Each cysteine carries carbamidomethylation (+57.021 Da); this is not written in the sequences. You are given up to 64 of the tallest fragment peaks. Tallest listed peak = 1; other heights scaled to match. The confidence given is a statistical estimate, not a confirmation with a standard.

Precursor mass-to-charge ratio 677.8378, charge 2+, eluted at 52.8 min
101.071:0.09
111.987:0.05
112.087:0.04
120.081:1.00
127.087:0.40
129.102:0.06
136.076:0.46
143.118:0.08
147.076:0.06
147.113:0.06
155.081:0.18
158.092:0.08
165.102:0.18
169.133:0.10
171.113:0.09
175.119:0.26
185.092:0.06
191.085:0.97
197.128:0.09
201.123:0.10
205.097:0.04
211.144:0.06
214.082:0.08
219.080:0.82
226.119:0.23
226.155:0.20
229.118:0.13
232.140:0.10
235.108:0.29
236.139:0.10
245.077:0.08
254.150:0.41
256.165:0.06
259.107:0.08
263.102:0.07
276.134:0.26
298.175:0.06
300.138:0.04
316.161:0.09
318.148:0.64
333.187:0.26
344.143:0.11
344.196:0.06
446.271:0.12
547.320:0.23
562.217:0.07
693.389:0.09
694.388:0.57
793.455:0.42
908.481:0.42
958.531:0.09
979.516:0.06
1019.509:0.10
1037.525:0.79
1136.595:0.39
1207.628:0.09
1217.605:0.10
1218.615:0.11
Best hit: M(+15.99)AVEDVFTITGR
Confidence in the match: secure
Calculated monoisotopic mass: 1353.6599 Da | Mass error: +0.9 ppm | Bonds covered: 11 of 11 | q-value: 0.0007 | Protein match: Elongation factor Tu (tuf, P33171) | Organism: Synechococcus elongatus | Stretches of unproven order: none
Marked peaks: 175.119 -> y1 | 232.140 -> y2 | 333.187 -> y3 | 446.271 -> y4 | 547.320 -> y5 | 694.388 -> y6 | 793.455 -> y7 | 908.481 -> y8 | 1037.525 -> y9 | 1136.595 -> y10 | 1207.628 -> y11 | 219.080 -> b2 | 318.148 -> b3 | 562.217 -> b5 | 158.092 -> y1-17 | 316.161 -> y3-17 | 1019.509 -> y9-18 | 155.081 -> b2-64 | 254.150 -> b3-64 | 300.138 -> b3-18 | 191.085 -> a2 | 143.118 -> internal-AV-28 | 171.113 -> internal-AV | 201.123 -> internal-VE-28 | 229.118 -> internal-VE | 245.077 -> internal-ED | 344.143 -> internal-VED | 112.087 -> immonium R-17 | 120.081 -> immonium F

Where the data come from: Origin (species): Synechococcus elongatus PCC 7942 = FACHB-805. The peptides result from digestion with trypsin. For these measurements the instrument was Q Exactive.